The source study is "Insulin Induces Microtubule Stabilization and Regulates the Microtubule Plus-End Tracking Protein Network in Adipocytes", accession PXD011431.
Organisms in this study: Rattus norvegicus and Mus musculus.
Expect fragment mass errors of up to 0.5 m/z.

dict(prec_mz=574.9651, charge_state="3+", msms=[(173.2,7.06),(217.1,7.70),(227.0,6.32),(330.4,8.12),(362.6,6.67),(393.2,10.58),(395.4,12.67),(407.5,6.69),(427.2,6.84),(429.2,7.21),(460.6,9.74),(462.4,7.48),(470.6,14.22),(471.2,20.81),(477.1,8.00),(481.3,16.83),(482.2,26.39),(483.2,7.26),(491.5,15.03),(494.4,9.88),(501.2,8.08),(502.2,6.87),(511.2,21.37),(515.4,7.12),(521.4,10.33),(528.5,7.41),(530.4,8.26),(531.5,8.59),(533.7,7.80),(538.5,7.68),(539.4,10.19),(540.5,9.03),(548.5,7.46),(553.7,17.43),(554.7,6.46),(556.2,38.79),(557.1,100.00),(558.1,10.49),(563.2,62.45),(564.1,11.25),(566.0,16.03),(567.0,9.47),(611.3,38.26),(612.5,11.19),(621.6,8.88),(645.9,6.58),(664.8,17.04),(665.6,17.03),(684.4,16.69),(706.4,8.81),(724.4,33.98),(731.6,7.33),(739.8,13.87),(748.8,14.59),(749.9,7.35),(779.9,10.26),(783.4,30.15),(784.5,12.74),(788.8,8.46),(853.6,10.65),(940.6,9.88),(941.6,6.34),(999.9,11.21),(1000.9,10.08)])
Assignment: LLSQELVSELESTM[+15.9949]K
Confidence: near certain
Other possibilities: none close
Calculated monoisotopic mass: 1721.8757 Da
Mass error: -1.3 ppm
Share of listed intensity explained: 39%
Cleavages seen: 7 of 14
Neutral mass: 1721.873 Da
Residues the ladder does not order: S3-L6, S8-E9, T13-K15
Annotated peaks:
482.2,y4
611.3,y5
724.4,y6
470.6,y8^2
748.8,y13^2
684.4,b6
783.4,b7
557.1,b10^2
621.6,b11^2
664.8,b12^2
491.5,b9-H2O^2
706.4,b13-H2O^2 or y6-H2O
483.2,y4 isotope
612.5,y5 isotope
784.5,b7 isotope